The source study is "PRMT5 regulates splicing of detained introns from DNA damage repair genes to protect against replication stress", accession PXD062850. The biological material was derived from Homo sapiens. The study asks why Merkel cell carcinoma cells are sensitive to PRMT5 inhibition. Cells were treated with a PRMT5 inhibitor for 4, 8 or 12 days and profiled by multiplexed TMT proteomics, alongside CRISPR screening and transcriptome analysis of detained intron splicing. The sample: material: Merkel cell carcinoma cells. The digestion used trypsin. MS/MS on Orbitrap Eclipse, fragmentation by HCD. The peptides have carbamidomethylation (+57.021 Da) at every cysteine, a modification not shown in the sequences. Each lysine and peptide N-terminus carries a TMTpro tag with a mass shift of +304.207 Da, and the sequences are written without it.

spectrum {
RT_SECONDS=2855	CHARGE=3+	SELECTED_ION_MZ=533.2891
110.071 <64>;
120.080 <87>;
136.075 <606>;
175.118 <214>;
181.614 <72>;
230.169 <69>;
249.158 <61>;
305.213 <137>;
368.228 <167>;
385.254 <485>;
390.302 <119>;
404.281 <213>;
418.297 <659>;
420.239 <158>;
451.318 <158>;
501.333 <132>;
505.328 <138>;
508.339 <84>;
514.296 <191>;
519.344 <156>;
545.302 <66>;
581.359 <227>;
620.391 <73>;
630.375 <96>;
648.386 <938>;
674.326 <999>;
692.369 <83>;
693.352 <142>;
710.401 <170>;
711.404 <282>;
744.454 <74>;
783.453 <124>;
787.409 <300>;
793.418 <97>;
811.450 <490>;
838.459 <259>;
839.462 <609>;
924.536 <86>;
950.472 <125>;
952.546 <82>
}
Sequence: ITEYLCEPLR, probability 0.99
Calculated monoisotopic mass: 1596.8506 Da
Error: -3.2 ppm
Intensity explained: 66%
Cleavages seen: 8 of 9
Neutral mass: 1596.845 Da
Order not shown by the fragments: P8-L9
Matched peaks: 175.12 = y1 | 385.25 = y3 | 514.30 = y4 | 674.33 = y5 | 787.41 = y6 | 950.47 = y7 | 418.30 = b1 | 519.34 = b2 | 648.39 = b3 | 811.45 = b4 | 924.54 = b5 | 368.23 = y3-NH3 | 501.33 = b2-H2O | 630.38 = b3-H2O | 390.30 = a1 | 620.39 = a3 | 783.45 = a4 | 136.08 = immonium Y | 305.21 = tag ion